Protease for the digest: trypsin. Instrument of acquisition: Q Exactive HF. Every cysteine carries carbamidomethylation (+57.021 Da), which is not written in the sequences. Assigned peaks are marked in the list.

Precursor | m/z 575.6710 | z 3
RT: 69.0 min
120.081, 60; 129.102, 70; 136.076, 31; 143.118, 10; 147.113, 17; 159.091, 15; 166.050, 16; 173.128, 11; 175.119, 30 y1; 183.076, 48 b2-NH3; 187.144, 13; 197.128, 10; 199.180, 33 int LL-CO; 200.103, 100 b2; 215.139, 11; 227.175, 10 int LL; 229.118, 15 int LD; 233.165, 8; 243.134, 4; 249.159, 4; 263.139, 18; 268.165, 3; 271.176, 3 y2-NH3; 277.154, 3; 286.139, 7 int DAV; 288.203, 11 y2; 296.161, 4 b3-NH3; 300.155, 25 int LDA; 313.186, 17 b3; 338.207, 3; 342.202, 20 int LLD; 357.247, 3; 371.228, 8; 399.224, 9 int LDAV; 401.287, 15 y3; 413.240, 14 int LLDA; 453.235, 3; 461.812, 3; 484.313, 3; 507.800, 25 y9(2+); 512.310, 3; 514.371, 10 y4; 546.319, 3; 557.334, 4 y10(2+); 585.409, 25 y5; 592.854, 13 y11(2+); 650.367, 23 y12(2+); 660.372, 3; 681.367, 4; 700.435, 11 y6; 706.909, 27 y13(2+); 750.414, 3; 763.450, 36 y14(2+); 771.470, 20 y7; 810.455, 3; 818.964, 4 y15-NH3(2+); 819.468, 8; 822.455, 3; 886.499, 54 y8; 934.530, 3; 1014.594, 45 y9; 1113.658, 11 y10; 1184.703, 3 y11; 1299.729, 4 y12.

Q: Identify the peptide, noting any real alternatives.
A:
  AQLLDAVKDADALIIR (confidence 99%)

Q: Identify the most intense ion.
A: The peak at m/z 200.103 is assigned to b2, which represents the first 2 residues (AQ), charge 1+.

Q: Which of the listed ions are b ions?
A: b2 and b3.

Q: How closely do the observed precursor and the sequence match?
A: Using the theoretical m/z of 575.6684, one obtains an error of +4.6 ppm.